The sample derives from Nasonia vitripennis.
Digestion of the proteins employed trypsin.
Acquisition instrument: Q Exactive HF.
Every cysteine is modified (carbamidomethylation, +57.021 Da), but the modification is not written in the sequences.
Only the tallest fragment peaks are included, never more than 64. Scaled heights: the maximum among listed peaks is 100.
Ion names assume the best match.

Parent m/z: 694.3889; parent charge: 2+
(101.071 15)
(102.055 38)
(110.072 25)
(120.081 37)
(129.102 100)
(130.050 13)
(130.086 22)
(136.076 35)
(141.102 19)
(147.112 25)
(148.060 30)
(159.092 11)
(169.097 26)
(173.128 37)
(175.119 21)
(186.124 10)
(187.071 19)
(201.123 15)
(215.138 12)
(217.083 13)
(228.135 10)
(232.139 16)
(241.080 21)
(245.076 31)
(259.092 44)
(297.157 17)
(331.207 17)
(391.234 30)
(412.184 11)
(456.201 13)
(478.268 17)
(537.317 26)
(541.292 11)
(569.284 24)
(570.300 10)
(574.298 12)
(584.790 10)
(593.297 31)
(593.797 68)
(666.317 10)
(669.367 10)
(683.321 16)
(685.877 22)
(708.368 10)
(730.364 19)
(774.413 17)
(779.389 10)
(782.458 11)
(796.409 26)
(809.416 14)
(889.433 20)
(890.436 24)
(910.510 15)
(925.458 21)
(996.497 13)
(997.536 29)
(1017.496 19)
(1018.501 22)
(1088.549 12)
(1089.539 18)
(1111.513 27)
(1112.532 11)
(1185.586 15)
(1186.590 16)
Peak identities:
m/z 147.112: y1
m/z 391.234: y3
m/z 478.268: y4
m/z 570.300: b5
m/z 669.367: b6
m/z 782.458: b7
m/z 910.510: b8
m/z 997.536: b9
m/z 129.102: y1-H2O
m/z 130.086: y1-NH3
m/z 685.877: precursor-NH3++
m/z 101.071: imm(Q)
m/z 102.055: imm(E)
m/z 120.081: imm(F)
Suggested sequence: RINGEVLQSPFK (prob. 99%)
PTMs: none; Molecular formula: C62H102N18O18; Share of listed intensity explained: 28%; Bonds covered: 6 of 11; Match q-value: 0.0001
Probable second peptide in the scan: SLPAQDSLQDVGR, 2+, precursor 693.35. Ions: y1 175.119, b2 201.123, y2 232.139, y3 331.207, y5 574.298, y7 774.413, y8 889.433, y9 1017.496, y11 1185.586